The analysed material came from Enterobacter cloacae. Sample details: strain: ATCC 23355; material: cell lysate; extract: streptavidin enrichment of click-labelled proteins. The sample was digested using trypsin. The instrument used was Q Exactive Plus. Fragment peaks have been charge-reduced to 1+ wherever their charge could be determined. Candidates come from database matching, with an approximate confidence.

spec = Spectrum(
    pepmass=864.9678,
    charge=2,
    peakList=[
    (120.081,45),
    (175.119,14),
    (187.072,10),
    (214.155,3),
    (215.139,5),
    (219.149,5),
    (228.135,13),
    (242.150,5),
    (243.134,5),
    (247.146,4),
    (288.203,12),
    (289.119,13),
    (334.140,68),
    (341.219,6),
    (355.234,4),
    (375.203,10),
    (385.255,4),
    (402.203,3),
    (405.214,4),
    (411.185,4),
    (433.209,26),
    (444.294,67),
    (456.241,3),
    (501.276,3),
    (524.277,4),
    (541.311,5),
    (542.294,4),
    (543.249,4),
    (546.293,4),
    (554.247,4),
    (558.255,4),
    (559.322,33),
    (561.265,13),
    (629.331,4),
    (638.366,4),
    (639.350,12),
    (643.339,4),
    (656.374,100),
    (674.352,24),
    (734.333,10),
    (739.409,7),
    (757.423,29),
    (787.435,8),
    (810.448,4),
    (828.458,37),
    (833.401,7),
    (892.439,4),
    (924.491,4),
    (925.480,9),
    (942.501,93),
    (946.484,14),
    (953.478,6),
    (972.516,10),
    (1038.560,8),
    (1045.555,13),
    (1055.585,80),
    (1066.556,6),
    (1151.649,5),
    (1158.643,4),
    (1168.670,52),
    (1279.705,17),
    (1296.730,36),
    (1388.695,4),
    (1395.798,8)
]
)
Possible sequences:
* DAFVQLLNATPN(+0.98)GVIR 99%
Modifications: deamidation on N12 | Molecular formula: C77H125N21O24 | Monoisotopic mass: 1727.9206 Da | Precursor mass error: +0.2 ppm | Matched intensity: 86% | Bonds covered: 13 of 15 | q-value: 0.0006
Peak annotations:
immonium F: 120.081
y1: 175.119
b2: 187.072
int(QL-28): 214.155
int(FV-28): 219.149
int(VQ): 228.135
int(QL): 242.150
int(FV): 247.146
y2: 288.203
b3: 334.140
int(VQL): 341.219
int(QLL): 355.234
int(FVQ): 375.203
a4: 405.214
b4: 433.209
y4: 444.294
y5-17: 542.294
y5: 559.322
b5: 561.265
y6-17: 639.350
y6: 656.374
b6: 674.352
y7-18: 739.409
y7: 757.423
b7: 787.435
y8-18: 810.448
y8: 828.458
y9-18: 924.491
y9-17: 925.480
y9: 942.501
b9: 972.516
y10-17: 1038.560
y10: 1055.585
y11-17: 1151.649
y11: 1168.670
y12-17: 1279.705
y12: 1296.730
y13: 1395.798